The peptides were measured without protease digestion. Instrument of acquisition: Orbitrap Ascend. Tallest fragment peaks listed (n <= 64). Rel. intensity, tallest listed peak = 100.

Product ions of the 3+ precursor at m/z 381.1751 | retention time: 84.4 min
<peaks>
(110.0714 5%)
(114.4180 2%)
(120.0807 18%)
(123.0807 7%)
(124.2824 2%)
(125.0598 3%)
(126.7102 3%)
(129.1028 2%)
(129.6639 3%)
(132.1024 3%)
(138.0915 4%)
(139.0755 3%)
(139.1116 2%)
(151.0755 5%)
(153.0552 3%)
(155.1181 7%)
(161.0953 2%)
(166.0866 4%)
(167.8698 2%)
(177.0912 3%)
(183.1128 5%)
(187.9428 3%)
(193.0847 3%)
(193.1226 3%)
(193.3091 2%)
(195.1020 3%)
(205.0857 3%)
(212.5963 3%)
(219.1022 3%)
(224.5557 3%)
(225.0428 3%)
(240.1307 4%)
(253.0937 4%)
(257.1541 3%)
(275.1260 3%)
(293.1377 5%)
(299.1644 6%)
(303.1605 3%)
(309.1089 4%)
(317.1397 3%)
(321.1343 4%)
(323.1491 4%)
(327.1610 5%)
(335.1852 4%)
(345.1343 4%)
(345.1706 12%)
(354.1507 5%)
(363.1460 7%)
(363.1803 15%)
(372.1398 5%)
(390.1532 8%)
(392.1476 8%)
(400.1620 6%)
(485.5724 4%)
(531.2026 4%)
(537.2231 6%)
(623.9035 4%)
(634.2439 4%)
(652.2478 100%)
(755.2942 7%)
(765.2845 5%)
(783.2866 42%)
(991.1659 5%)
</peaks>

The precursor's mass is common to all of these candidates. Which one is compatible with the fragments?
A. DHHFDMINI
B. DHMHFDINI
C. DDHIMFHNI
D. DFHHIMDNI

A, peptide DHHFDMINI. Per candidate, the matched b and y ions number 7 for A, 4 for B, 1 for C and 3 for D.

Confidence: firm, 99%
Annotated peaks:
132.1024  y1
253.0937  b2
390.1532  b3
537.2231  b4
652.2478  b5
783.2866  b6
392.1476  b6^2
372.1398  b3-18
634.2439  b5-18
765.2845  b6-18
755.2942  a6
275.1260  int. HH
400.1620  int. HFD
531.2026  int. HFDM
110.0714  H immonium
120.0807  F immonium